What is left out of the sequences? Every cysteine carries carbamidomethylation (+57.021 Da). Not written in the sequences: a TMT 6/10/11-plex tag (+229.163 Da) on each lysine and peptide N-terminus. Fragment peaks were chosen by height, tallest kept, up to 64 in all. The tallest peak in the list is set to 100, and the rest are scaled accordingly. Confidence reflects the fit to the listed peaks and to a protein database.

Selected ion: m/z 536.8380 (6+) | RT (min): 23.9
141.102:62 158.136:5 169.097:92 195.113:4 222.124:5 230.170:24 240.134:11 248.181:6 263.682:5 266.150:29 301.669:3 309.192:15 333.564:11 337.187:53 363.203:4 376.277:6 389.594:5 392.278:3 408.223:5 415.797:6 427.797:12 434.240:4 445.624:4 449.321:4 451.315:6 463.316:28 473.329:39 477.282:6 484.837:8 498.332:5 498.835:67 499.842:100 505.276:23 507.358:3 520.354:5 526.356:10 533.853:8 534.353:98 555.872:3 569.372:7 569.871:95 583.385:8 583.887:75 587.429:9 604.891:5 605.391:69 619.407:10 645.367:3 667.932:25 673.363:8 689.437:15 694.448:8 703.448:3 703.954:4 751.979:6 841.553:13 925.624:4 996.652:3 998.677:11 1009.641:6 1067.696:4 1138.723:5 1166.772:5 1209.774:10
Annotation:
141.10 internal AP-CO
169.10 internal AP
230.17 tag ion
240.13 internal AAP
266.15 internal PAP
333.56 y5+++
337.19 internal APAP
376.28 y1+
389.59 y7+++
392.28 b3++
415.80 y3++
427.80 b4++
434.24 internal PAPAP
445.62 y9+++
451.32 y4++
463.32 b5++
473.33 y2+
498.84 b6++
499.84 y5++
505.28 internal PAPAPA
526.36 internal PAK
534.35 b7++
569.87 b8++
583.89 y7++
587.43 b1+
605.39 b9++
619.41 y8++
667.93 y9++
689.44 b11++
694.45 internal PAPAK
703.45 y10++
703.95 y10++ M+1
751.98 y11++
925.62 b5+
998.68 y5+
1067.70 b7+
1166.77 y7+
1209.77 b9+
Candidate: KPVAAAAAAPAPAPAPAPAPAPAKPK
Confidence: 0.99
Mods: only the fixed ones; Elemental formula: C139[13C]16H255N33[15N]4O35; Calculated monoisotopic mass: 3214.9729 Da; Mass error: +3.5 ppm; Intensity explained: 87%; Cleavages seen: 19 of 25; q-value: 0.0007; Measured neutral mass: 3214.984 Da; Order taken from the database: P2-V3, P10-A11, P12-A15, P20-A21

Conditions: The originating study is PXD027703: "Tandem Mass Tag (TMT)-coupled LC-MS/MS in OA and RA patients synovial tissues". The material is from Homo sapiens. The digestion used trypsin. Run on Q Exactive, fragmented with HCD.